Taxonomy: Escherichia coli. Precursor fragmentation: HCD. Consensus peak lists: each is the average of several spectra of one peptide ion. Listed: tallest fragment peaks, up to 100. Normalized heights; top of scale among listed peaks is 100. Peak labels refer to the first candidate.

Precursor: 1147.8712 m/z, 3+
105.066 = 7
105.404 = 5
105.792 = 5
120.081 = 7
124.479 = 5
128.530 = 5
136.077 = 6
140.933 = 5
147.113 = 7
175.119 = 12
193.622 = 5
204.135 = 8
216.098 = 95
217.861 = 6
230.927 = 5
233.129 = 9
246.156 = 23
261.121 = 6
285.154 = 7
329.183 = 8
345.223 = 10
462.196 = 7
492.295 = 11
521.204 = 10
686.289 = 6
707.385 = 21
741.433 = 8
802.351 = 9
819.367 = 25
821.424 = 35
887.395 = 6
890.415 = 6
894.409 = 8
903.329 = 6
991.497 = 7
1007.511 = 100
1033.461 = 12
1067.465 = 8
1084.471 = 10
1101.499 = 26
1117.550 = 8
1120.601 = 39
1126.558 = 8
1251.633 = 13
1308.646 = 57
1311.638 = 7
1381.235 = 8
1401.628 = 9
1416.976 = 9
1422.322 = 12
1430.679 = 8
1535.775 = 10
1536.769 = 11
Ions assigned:
* 175.12 = y1 +R
* 246.16 = y2 +A
* 345.22 = y3 +V
* 492.30 = y4 +F
* 707.39 = y7 +GSA
* 821.42 = y8 +N
* 1007.51 = y9 +W
* 1120.60 = y10 +I
* 1251.63 = y11 +M
* 1308.65 = y12 +G
* 1535.78 = y14 +NL
* 819.37 = b8
* 1101.50 = b11 +PAN
* 802.35 = b8-NH3
* 1084.47 = b11-NH3
* 216.10 = int. GSA
* 233.13 = int. PY-CO
* 261.12 = int. PY
* 285.15 = int. NLG
* 521.20 = int. PYME
* 120.08 = F immonium
* 136.08 = Y immonium
* 1536.77 = y14 13C
Rank 1: VAAFNSDNPANPYMEGEVNLGMIWNGSAFVAR (prob. 0.90)
Modifications: none
Elemental formula: C152H225N41O47S2
Explained intensity: 72%
Bonds covered: 13 of 31
Protein match: Spermidine/putrescine-binding periplasmic protein (potD, P0AFK9)
Residues the ladder does not order: V1-N8, P9-N11, P12-V18, N19-L20, G26-A28